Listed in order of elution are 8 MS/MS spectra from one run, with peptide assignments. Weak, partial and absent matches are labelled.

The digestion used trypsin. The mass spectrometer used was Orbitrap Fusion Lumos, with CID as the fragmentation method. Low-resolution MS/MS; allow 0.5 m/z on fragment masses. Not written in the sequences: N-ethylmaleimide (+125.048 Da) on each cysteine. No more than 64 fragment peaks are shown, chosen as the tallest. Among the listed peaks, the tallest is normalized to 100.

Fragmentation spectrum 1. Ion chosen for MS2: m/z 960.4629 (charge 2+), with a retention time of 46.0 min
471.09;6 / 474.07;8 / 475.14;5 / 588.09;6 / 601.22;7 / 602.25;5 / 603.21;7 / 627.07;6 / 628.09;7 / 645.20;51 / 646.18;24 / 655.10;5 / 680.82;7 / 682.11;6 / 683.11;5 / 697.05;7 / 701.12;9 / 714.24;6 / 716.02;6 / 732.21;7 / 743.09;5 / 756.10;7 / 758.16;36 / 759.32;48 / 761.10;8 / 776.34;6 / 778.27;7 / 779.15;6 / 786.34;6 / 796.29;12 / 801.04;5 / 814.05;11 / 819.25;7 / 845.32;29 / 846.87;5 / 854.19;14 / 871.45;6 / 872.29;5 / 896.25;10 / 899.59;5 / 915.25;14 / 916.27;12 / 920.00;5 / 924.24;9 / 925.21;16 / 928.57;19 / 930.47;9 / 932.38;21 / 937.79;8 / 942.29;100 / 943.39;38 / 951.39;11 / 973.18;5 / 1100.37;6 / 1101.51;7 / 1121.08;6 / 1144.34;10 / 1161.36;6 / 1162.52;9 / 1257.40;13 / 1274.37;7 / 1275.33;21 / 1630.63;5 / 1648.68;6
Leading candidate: LVDGDM(ox)GDQTIIGNTTPR at M+1
Reliability: 90%
Peak identities:
| m/z | ion |
|---|---|
| 474.07 | y4 |
| 588.09 | y5 |
| 627.07 | y6-18 |
| 645.20 | y6 |
| 646.18 | y6 13C |
| 701.12 | y13-18^2+ |
| 758.16 | y7 |
| 796.29 | y15^2+ |
| 801.04 | b8-18 |
| 819.25 | b8 |
| 854.19 | y8-17 or y16^2+ |
| 871.45 | y8 |
| 1100.37 | y10 |
| 1144.34 | b11-17 |
| 1161.36 | b11 |
| 1257.40 | b12-17 |
| 1274.37 | b12 |
| 1630.63 | b16-17 |

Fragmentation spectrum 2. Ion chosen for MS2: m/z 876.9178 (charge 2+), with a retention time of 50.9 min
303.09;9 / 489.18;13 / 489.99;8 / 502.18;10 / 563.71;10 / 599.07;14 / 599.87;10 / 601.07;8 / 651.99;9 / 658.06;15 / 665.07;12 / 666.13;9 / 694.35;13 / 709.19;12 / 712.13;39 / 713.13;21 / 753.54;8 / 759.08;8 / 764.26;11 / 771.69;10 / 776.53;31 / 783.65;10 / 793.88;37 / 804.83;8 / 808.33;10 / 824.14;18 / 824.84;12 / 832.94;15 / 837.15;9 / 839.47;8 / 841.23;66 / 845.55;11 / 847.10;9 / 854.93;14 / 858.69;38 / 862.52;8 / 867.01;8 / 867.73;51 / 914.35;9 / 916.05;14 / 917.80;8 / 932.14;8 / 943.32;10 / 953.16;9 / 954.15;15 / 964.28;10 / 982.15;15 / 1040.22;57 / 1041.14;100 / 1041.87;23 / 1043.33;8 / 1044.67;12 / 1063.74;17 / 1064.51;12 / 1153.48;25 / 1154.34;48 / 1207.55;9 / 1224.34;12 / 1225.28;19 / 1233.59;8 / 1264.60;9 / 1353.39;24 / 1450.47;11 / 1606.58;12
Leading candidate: AEAQQAISEDGYWGVK at M+1
Reliability: 98%
Peak identities:
| m/z | ion |
|---|---|
| 303.09 | y3 |
| 489.18 | y4 |
| 599.07 | b6 |
| 651.99 | y5 |
| 694.35 | b7-18 |
| 709.19 | y6 |
| 712.13 | b7 |
| 713.13 | b7 13C |
| 776.53 | y14^2+ |
| 824.14 | y7 |
| 841.23 | y15^2+ |
| 867.01 | prec-18^2+ |
| 953.16 | y8 |
| 1040.22 | y9 |
| 1043.33 | b10 |
| 1153.48 | y10 |
| 1224.34 | y11 |

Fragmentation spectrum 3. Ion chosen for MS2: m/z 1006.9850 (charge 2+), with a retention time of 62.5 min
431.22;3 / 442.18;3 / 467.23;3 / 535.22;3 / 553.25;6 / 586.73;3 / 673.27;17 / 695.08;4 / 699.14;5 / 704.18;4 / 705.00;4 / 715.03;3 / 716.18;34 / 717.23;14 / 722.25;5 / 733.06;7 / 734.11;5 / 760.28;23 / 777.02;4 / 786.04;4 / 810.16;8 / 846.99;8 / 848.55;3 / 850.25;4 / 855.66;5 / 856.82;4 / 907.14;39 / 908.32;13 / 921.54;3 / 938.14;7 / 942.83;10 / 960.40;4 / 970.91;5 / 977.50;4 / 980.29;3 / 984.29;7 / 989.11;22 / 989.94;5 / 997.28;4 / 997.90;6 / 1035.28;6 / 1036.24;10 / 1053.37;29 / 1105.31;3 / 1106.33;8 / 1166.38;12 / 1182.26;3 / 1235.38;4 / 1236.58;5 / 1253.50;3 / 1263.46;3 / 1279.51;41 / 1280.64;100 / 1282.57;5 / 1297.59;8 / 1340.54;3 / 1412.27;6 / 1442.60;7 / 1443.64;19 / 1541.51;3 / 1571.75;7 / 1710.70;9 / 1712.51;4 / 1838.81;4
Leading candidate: QALEQYPFQ(deam)FSGGQQQR
Reliability: 85%
Peak identities:
| m/z | ion |
|---|---|
| 431.22 | y3 |
| 442.18 | b4 |
| 553.25 | b5-17 |
| 673.27 | y6 |
| 716.18 | b6-17 |
| 717.23 | b6-17 13C |
| 722.25 | y12^2+ |
| 760.28 | y7 |
| 907.14 | y8 |
| 908.32 | y8 13C |
| 942.83 | y16^2+ |
| 960.40 | b8-17 |
| 977.50 | b8 |
| 997.90 | prec-18^2+ |
| 1036.24 | y9 |
| 1106.33 | b9 |
| 1166.38 | y10-17 |
| 1235.38 | b10-18 |
| 1236.58 | b10-17 |
| 1253.50 | b10 |
| 1263.46 | y11-17 |
| 1280.64 | y11 |
| 1340.54 | b11 |
| 1443.64 | y12 |
| 1571.75 | y13 |
| 1710.70 | b15 |
| 1838.81 | b16 |

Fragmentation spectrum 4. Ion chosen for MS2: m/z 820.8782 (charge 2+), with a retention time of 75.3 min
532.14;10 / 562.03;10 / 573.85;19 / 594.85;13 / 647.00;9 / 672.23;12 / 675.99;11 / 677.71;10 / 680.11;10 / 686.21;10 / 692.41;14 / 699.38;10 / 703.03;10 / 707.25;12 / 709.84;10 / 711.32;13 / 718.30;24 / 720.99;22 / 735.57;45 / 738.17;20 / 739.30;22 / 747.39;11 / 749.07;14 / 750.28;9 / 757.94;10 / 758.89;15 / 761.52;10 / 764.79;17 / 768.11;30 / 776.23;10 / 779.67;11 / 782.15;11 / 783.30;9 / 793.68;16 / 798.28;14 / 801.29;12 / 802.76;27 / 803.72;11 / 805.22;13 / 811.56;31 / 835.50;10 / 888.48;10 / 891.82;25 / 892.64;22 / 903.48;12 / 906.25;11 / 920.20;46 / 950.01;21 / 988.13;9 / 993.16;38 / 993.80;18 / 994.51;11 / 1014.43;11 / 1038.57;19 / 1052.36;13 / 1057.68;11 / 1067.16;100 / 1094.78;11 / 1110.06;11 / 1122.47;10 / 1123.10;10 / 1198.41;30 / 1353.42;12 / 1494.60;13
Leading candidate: ITDIMFN(deam)GTDEDLR
Reliability: 90%
Peak identities:
| m/z | ion |
|---|---|
| 532.14 | y4 |
| 647.00 | y5 |
| 703.03 | b6-18 |
| 720.99 | b6 |
| 805.22 | y7 |
| 811.56 | prec-18^2+ |
| 920.20 | y8 |
| 1067.16 | y9 |
| 1198.41 | y10 |
| 1353.42 | b12 |

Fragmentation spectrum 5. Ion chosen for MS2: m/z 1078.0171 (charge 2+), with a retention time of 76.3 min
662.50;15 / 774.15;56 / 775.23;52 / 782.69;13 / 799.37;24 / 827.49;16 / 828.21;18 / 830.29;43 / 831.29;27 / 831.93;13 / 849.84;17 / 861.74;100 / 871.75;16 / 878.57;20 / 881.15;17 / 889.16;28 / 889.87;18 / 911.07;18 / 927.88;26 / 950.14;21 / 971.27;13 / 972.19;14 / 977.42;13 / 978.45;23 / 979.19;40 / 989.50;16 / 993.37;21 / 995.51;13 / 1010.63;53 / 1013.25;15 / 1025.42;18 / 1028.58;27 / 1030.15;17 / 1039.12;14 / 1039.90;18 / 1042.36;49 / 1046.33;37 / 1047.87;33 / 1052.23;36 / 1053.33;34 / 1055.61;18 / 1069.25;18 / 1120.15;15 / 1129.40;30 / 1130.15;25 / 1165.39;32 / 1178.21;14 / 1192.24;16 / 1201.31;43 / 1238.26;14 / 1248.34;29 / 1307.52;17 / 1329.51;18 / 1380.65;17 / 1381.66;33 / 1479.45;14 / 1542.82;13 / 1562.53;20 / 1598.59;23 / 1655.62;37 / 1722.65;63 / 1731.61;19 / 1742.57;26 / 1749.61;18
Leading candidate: VVTISGPDGYIYDPDGVSGDK at M+1
Reliability: 90%
Peak identities:
| m/z | ion |
|---|---|
| 774.15 | y8 |
| 799.37 | y15^2+ |
| 889.16 | y9 |
| 927.88 | y18^2+ |
| 971.27 | b10-18 |
| 978.45 | y19^2+ |
| 989.50 | b10 |
| 1052.23 | y10 |
| 1165.39 | y11 |
| 1380.65 | b13 |

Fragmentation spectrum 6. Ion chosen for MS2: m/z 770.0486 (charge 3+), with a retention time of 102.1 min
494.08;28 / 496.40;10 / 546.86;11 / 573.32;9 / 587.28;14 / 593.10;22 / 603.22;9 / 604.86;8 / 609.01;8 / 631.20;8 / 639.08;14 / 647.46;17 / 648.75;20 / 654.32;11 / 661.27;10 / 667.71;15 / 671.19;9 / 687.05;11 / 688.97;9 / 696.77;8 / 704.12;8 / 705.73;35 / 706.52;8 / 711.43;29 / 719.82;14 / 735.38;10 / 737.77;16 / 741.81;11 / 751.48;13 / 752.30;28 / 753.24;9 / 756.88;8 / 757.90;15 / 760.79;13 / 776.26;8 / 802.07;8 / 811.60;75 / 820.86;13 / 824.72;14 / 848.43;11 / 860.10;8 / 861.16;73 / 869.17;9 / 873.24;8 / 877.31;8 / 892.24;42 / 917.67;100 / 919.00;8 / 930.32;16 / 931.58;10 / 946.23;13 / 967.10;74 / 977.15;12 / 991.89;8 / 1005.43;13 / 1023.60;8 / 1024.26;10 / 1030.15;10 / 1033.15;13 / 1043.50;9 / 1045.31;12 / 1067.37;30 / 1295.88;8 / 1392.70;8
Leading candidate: SSSIVLVAESELTGGAMHYAER at M+1
Reliability: 99%
Peak identities:
| m/z | ion |
|---|---|
| 496.40 | y9^2+ |
| 546.86 | y10^2+ |
| 587.28 | b6 |
| 603.22 | y11^2+ |
| 667.71 | y12^2+ |
| 711.43 | y13^2+ |
| 751.48 | b16^2+ |
| 811.60 | y15^2+ |
| 861.16 | y16^2+ |
| 877.31 | y7 |
| 917.67 | y17^2+ |
| 967.10 | y18^2+ or b19^2+ |
| 1023.60 | y19^2+ |
| 1067.37 | y20^2+ or b21^2+ |

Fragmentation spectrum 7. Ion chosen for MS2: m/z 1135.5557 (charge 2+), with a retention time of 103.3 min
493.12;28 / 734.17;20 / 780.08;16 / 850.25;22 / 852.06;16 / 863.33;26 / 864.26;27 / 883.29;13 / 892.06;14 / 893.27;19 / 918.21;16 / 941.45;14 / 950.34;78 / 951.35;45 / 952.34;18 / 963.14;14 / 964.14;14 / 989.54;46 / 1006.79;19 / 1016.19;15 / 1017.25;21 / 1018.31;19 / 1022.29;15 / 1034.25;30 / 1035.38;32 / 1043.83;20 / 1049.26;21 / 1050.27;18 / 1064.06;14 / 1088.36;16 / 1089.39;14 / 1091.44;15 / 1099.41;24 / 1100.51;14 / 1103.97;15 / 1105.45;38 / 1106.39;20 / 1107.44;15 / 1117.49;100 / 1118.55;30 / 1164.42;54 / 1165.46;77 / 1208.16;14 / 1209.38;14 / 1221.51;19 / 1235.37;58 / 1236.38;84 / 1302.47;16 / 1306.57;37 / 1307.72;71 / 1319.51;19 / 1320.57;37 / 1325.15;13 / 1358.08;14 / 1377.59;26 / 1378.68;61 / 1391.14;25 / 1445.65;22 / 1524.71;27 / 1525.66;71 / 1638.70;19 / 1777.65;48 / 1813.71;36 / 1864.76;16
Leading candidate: VSNAEMIFAAADVSEQISTASK at M+1
Reliability: 55%
Other possibilities: VSN(deam)AEMIFAAADVSEQISTASK, 30%
Either deamidation, or the instrument picked a heavier isotope.
Peak identities under the best match:
| m/z | ion |
|---|---|
| 493.12 | y5 |
| 734.17 | y7 |
| 863.33 | y8 |
| 864.26 | a8 |
| 950.34 | y9 |
| 951.35 | y9 13C |
| 1034.25 | b10 |
| 1088.36 | b11-17 |
| 1089.39 | b11-17 13C |
| 1105.45 | b11 |
| 1106.39 | b11 13C |
| 1164.42 | y11 |
| 1235.37 | y12 |
| 1302.47 | b13-17 |
| 1306.57 | y13 |
| 1319.51 | b13 |
| 1377.59 | y14 |
| 1524.71 | y15 |

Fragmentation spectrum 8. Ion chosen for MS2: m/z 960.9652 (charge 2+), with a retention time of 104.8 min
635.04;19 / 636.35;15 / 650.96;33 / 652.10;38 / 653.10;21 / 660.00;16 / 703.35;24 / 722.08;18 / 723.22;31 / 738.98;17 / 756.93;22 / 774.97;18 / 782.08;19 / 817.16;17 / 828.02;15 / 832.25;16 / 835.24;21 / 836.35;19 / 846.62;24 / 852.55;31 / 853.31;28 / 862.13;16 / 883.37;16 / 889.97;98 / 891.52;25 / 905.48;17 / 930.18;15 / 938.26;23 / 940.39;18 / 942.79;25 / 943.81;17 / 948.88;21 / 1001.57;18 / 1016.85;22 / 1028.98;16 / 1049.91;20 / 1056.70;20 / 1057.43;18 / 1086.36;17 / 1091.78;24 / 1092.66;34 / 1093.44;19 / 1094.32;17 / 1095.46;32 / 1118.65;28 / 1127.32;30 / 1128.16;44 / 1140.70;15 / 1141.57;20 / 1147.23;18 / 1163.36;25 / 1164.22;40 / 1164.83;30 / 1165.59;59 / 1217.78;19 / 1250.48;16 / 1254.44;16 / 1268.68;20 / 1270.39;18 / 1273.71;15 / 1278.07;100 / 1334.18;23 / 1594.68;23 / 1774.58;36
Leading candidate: GISEQQIAEQLACFEK at M+2
Reliability: 25%
Peak identities:
| m/z | ion |
|---|---|
| 650.96 | y4 |
| 722.08 | y5 |
| 817.16 | y6-18 |
| 835.24 | y6 |
| 938.26 | b9-18 |
| 1092.66 | y8 |
| 1163.36 | y9 |
| 1250.48 | b12-18 |
| 1268.68 | b12 |